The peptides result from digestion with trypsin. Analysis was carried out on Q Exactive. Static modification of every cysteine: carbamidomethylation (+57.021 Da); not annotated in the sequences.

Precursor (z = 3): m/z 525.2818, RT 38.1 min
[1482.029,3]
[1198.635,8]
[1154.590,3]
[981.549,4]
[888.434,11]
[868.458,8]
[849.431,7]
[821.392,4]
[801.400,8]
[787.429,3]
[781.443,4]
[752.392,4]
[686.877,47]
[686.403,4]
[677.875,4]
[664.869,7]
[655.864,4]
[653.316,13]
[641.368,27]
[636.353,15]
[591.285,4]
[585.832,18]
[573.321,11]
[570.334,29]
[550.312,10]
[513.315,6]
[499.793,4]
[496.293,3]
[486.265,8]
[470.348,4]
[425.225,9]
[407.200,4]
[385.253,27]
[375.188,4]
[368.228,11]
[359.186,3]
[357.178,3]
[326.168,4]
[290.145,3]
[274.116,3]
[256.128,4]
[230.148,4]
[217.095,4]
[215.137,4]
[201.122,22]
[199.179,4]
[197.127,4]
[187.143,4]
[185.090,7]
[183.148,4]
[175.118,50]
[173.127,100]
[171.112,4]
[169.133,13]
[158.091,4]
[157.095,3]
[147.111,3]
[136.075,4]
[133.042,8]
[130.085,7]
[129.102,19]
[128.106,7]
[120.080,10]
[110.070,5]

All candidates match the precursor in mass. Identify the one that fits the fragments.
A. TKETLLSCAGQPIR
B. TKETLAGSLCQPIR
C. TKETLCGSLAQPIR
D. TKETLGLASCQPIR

A fits best.

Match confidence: very strong
Ion assignments:
m/z 175.12: y1
m/z 570.33: y5
m/z 385.25: y3
m/z 641.37: y6
m/z 368.23: y3-NH3
m/z 888.43: y8
m/z 573.32: b5
m/z 133.04: imm(C(cam))
m/z 1198.64: y11-NH3
m/z 801.40: y7
m/z 513.32: y4
m/z 230.15: b2
m/z 686.40: b6
m/z 158.09: y1-NH3
m/z 359.19: b3
m/z 496.29: y4-NH3